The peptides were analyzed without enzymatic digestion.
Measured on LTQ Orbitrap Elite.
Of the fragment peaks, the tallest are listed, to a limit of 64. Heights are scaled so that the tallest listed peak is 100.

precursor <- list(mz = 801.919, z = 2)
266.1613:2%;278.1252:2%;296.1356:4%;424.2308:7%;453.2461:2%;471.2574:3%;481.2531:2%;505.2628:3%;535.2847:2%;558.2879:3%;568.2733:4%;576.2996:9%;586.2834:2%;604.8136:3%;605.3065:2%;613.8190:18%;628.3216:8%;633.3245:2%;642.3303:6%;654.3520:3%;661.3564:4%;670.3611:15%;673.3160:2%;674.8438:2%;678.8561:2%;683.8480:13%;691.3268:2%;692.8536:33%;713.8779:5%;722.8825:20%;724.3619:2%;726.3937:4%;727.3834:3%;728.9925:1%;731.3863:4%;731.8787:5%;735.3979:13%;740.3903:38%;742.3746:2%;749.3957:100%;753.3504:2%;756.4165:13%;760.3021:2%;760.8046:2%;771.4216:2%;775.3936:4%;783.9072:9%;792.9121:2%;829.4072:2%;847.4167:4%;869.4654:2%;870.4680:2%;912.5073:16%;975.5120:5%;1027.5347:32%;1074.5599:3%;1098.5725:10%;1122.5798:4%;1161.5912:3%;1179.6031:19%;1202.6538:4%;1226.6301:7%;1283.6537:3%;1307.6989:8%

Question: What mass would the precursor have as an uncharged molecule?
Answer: By the relation M = (m/z − 1.00728) × 2, M is 1601.823 Da.

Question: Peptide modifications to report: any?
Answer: Nope.

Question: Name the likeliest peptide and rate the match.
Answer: SAHKGFKGVDAQGTLS
Confidence: 99%

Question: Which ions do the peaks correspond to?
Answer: 266.1613 = int HK, 278.1252 = b3-H2O+, 296.1356 = b3+, 424.2308 = b4+, 481.2531 = b5+, 505.2628 = y5+, 558.2879 = y6-H2O+, 576.2996 = y6+, 604.8136 = b12-H2O++, 605.3065 = b12-NH3++, 613.8190 = b12++, 628.3216 = b6+, 633.3245 = b13-H2O++, 642.3303 = b13++, 654.3520 = y13++, 673.3160 = y7-H2O+, 683.8480 = b14-H2O++, 691.3268 = y7+, 692.8536 = b14++, 713.8779 = y14-H2O++, 722.8825 = y14++, 740.3903 = b15-H2O++, 749.3957 = b15++, 756.4165 = b7+, 792.9121 = prec-H2O++, 829.4072 = y9-H2O+, 847.4167 = y9+, 912.5073 = b9+, 975.5120 = y10+, 1027.5347 = b10+, 1098.5725 = b11+, 1122.5798 = y11+, 1161.5912 = y12-H2O+, 1179.6031 = y12+, 1226.6301 = b12+, 1283.6537 = b13+, 1307.6989 = y13+